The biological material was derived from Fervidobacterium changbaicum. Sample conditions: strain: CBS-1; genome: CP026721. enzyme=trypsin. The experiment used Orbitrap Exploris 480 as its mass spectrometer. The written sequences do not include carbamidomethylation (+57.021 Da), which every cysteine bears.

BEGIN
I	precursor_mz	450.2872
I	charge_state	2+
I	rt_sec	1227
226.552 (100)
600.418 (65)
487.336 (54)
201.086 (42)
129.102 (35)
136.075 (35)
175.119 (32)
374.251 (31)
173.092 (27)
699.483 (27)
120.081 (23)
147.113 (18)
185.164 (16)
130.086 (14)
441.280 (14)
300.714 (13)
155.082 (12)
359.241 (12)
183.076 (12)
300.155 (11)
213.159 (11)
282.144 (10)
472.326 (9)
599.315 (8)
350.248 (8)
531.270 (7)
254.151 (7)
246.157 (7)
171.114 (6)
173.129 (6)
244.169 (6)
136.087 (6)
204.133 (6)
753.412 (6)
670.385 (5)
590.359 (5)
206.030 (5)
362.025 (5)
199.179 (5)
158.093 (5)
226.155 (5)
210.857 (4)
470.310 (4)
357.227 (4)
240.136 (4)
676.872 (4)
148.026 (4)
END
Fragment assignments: {"y1": 147.113, "y3": 374.251, "y4": 487.336, "y4^2+": 244.169, "y5": 600.418, "y5^2+": 300.714, "y6": 699.483, "y6^2+": 350.248, "b2": 201.086, "b3": 300.155, "y1-H2O": 129.102, "y1-NH3": 130.086, "y3-NH3": 357.227, "y4-NH3": 470.310, "b2-H2O": 183.076, "b3-H2O": 282.144, "a2": 173.092, "p-H2O^2+": 441.280, "int. AV": 171.114, "int. VL-CO": 185.164, "int. VL": 213.159}
Plausible peptides:
1. EAVLIARK, almost certain
PTMs: none; Elemental formula: C40H74N12O11; Precursor error: -0.2 ppm; Source protein: 2-oxoacid:acceptor oxidoreductase subunit alpha (CBS1_05665, A0ABX5QS80); Position in protein: 297-304; Protein's organism: Fervidobacterium changbaicum; Precursor neutral mass: 898.560 Da